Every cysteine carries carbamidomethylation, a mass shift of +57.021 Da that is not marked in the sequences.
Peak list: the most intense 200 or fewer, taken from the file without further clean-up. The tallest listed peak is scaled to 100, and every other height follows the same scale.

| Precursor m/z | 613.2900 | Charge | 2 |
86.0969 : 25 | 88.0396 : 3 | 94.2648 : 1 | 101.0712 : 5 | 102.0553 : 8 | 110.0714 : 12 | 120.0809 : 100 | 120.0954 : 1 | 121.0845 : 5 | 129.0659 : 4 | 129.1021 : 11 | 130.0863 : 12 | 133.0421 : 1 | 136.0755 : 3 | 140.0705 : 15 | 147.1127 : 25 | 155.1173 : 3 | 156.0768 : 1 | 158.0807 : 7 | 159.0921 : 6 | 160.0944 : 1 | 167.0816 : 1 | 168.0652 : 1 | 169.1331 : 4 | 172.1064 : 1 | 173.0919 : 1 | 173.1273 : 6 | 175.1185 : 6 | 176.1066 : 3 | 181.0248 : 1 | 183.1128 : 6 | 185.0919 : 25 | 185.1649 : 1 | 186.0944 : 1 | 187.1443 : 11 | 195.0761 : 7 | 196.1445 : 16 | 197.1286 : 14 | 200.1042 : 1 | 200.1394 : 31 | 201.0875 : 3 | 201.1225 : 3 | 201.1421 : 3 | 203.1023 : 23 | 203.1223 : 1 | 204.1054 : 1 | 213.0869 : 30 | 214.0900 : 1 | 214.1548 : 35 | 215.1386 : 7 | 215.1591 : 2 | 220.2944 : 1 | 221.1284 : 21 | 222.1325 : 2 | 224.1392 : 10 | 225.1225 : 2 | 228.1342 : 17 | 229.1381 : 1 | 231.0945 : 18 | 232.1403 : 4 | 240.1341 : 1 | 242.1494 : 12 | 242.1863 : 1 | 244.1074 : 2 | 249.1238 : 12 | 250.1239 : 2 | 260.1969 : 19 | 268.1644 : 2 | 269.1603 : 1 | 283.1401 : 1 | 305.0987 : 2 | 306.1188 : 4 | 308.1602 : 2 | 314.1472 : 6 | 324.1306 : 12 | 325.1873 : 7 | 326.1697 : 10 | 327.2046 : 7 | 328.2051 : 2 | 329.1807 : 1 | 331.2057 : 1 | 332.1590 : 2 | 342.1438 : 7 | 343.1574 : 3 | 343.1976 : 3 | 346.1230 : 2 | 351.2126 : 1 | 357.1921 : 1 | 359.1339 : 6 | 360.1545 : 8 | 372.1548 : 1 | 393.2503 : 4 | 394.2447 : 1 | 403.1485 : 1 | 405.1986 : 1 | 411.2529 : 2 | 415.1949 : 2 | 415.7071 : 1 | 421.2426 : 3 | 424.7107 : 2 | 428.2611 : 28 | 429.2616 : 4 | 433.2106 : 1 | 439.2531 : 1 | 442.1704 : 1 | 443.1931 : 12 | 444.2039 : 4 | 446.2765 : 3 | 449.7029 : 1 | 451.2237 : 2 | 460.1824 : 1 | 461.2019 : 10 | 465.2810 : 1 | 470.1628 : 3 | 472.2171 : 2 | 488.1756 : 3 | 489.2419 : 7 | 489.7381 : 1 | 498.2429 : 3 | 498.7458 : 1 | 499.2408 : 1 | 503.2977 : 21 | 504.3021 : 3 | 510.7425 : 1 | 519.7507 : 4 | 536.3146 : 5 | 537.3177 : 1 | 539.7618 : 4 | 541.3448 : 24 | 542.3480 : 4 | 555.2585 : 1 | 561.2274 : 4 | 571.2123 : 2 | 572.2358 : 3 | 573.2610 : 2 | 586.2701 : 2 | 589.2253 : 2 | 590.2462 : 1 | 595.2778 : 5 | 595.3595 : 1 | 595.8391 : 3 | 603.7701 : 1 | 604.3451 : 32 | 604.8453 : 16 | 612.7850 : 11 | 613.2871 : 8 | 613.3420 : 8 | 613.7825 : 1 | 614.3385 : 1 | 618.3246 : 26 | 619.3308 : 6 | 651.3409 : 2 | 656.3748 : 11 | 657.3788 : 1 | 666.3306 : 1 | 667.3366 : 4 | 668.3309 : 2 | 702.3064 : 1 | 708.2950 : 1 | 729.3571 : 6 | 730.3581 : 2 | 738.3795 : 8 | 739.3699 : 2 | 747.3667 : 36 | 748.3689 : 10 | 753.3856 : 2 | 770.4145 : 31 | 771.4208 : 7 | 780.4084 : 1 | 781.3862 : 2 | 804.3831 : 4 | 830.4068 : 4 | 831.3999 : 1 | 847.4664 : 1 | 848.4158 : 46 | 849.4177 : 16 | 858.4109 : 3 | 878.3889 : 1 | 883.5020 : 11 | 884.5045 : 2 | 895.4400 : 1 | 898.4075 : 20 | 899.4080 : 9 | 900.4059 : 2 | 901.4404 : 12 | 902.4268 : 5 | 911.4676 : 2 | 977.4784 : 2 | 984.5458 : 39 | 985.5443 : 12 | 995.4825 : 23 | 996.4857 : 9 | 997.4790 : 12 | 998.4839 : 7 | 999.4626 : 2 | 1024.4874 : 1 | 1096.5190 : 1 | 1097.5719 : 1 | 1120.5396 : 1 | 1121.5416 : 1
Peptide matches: {"ETFTEDGWLK": 0.99}
PTMs: none
Molecular formula: C56H80N12O19
Calculated monoisotopic mass: 1224.5663 Da
Share of listed intensity explained: 43%
Cleavages seen: 8 of 9
From protein: Firefly luciferase (PSYICH_LOCUS4076, A0A9P0CQJ3)
Position in protein: 413-422
Protein's organism: Psylliodes chrysocephalus
Precursor neutral mass: 1224.565 Da
What each peak is:
immonium L/I 86.0969
immonium D 88.0396
a1 102.0553
immonium F 120.0809
immonium F iso1 121.0845
y1-H2O 129.1021
y1-NH3 130.0863
y1 147.1127
immonium W 159.0921
immonium W iso1 160.0944
a2 203.1023
a2 iso1 204.1054
b2-H2O 213.0869
b2-H2O iso1 214.0900
int(TF-CO) 221.1284
int(TF-CO) iso1 222.1325
b2 231.0945
y2-H2O 242.1863
int(GW) 244.1074
int(TF) 249.1238
y2 260.1969
int(TED) 346.1230
int(GWL) 357.1921
int(DGW) 359.1339
b3-H2O 360.1545
int(TEDG) 403.1485
y7-H2O(2+) 415.7071
y7(2+) 424.7107
y3 446.2765
b4-H2O 461.2019
int(DGWL) 472.2171
int(EDGW) 488.1756
y8-H2O(2+) 489.2419
y8(2+) 498.2429
y8(2+) iso1 498.7458
y4 503.2977
y4 iso1 504.3021
y9-H2O(2+) 539.7618
b5-H2O 590.2462
prec(2+) 613.2871
y5 618.3246
y5 iso1 619.3308
y6-H2O 729.3571
y6-H2O iso1 730.3581
y6 747.3667
y6 iso1 748.3689
y7-H2O 830.4068
y7 848.4158
y7 iso1 849.4177
y8-H2O 977.4784
y8 995.4825
y8 iso1 996.4857

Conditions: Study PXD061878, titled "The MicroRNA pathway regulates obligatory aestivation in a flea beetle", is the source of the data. Species sampled: Psylliodes chrysocephalus. The sample: material: whole body, adult females (pool of 4). The peptides result from digestion with trypsin. Mass spectrometer Q Exactive, fragmentation HCD.